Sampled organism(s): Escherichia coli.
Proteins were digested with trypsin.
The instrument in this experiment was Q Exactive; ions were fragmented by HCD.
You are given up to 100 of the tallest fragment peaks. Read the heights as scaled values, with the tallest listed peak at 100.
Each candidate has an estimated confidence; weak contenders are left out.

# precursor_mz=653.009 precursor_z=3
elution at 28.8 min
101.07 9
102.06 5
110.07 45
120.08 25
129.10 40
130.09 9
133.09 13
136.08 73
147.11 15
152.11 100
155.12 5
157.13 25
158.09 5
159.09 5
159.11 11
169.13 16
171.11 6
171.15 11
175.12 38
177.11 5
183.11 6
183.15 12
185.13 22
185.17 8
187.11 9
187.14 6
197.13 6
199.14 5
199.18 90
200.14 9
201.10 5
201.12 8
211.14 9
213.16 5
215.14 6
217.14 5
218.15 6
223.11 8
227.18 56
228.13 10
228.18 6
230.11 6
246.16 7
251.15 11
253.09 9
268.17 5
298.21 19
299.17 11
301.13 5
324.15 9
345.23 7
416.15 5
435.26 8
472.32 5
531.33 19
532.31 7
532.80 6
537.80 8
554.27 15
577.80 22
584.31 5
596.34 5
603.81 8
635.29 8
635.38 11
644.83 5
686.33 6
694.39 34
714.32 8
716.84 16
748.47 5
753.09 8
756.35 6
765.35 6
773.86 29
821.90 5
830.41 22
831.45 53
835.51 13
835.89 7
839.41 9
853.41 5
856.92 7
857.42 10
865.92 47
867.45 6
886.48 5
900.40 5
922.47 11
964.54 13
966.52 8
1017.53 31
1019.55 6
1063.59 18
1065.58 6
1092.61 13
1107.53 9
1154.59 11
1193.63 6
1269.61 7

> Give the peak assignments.
y1 = 175.12 | y2 = 246.16 | y3 = 345.23 | y5 = 531.33 | y6 = 694.39 | y7 = 831.45 | y8 = 1017.53 | y9 = 1154.59 | y9^2 = 577.80 | y10 = 1269.61 | y11^2 = 716.84 | y12^2 = 773.86 | y13^2 = 830.41 | y14^2 = 865.92 | y15^2 = 922.47 | b2 = 227.18 | b3 = 298.21 | y1-NH3 = 158.09 | y12-NH3^2 = 765.35 | y13-NH3^2 = 821.90 | y14-H2O^2 = 856.92 | y14-NH3^2 = 857.42 | a2 = 199.18 | int(LA-CO) = 157.13 | int(SV-CO) = 159.11 | int(VA) = 171.11 | int(VV-CO) = 171.15 | int(LA) = 185.13 | int(SV) = 187.11 | int(VV) = 199.14 | int(LN-CO) = 200.14 | int(LN) = 228.13 | int(DH) = 253.09 | int(ALN) = 299.17 | int(HY) = 301.13 | int(HW) = 324.15 | int(YDH) = 416.15 | imm(H) = 110.07 | imm(Y) = 136.08 | imm(W) = 159.09

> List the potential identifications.
ILALNYDHWHYSVVAR (secure, 99%)